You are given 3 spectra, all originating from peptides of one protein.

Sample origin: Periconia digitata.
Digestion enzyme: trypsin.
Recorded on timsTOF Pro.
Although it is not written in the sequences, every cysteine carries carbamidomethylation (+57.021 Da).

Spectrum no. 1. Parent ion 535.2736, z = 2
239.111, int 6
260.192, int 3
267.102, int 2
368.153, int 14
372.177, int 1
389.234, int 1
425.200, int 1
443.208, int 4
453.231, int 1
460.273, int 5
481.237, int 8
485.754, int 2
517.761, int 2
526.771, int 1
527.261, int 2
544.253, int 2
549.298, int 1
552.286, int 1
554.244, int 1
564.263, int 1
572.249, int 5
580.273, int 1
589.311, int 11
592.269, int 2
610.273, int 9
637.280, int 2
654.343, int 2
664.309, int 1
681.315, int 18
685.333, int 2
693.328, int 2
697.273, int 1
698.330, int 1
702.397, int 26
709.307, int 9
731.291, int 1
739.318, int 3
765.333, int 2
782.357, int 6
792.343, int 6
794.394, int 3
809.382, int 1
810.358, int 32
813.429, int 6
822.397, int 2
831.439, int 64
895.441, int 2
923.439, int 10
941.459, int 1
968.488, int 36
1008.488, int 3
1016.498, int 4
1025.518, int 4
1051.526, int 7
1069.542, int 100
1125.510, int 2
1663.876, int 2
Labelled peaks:
* 260.192 = y2
* 389.234 = y3
* 460.273 = y4
* 589.311 = y5
* 702.397 = y6
* 831.439 = y7
* 968.488 = y8
* 239.111 = b2
* 368.153 = b3
* 481.237 = b4
* 610.273 = b5
* 681.315 = b6
* 810.358 = b7
* 923.439 = b8
* 813.429 = y7-18
* 592.269 = b5-18
* 792.343 = b7-18
* 782.357 = a7
* 895.441 = a8
* 1069.542 = prec
* 443.208 = EIEA internal
What it could be:
1) THEIEAELK - near certain, 99%

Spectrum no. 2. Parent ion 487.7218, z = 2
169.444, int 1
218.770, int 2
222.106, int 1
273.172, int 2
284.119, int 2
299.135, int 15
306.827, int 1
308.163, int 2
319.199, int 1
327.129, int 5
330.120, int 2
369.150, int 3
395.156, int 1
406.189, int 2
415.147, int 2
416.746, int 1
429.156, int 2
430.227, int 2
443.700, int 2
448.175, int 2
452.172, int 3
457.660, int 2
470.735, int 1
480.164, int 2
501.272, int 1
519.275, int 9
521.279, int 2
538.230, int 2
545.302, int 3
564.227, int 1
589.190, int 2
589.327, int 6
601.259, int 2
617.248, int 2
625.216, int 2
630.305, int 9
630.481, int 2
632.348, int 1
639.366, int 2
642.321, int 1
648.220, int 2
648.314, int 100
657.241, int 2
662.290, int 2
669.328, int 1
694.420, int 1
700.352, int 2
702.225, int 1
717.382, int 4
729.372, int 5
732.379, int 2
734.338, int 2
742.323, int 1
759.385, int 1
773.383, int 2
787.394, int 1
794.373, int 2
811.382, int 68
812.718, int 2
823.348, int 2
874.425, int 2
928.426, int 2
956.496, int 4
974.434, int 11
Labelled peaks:
* 319.199 = y3
* 519.275 = y5
* 648.314 = y6
* 811.382 = y7
* 406.189 = y7^2
* 327.129 = b2
* 430.227 = y4-18
* 501.272 = y5-18
* 630.305 = y6-18
* 299.135 = a2
* 974.434 = prec
What it could be:
1) YYEAEATK - very likely, 95%

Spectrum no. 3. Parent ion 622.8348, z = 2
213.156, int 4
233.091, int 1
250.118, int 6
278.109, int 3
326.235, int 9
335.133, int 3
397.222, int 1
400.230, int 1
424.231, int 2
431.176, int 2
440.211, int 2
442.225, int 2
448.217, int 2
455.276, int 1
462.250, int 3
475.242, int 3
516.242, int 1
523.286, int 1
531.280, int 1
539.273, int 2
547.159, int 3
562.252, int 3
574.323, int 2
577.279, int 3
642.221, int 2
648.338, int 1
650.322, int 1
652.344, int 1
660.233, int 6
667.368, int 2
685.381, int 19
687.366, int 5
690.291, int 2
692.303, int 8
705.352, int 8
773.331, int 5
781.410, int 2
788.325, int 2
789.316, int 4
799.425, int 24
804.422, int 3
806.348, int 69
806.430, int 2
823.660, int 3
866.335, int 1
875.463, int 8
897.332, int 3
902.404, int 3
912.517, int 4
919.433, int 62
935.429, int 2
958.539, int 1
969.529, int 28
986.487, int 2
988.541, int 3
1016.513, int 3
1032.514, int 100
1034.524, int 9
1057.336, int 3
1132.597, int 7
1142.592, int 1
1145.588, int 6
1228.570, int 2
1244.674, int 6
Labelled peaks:
* 462.250 = y4
* 577.279 = y5
* 692.303 = y6
* 806.348 = y7
* 919.433 = y8
* 1032.514 = y9
* 1145.588 = y10
* 213.156 = b2
* 326.235 = b3
* 788.325 = y7-18
* 789.316 = y7-17
* 902.404 = y8-17
* 431.176 = DSDI internal
What it could be:
1) VILINDDSDIK - near certain, 99%
Likely co-fragmented peptide: EQLAVGMGEALK (2+, m/z 623.32): b4 442.225, y6 648.338, y7 705.352, y8 804.422, y9 875.463, y10 988.541

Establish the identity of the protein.
NADH:ubiquinone reductase (non-electrogenic) (PDIGIT_LOCUS5317, A0A9W4UAD3).

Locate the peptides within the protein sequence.
YYEAEATK (212-219), VILINDDSDIK (226-236), THEIEAELK (490-498).

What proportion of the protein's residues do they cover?
28 of 608 amino acid residues (5%).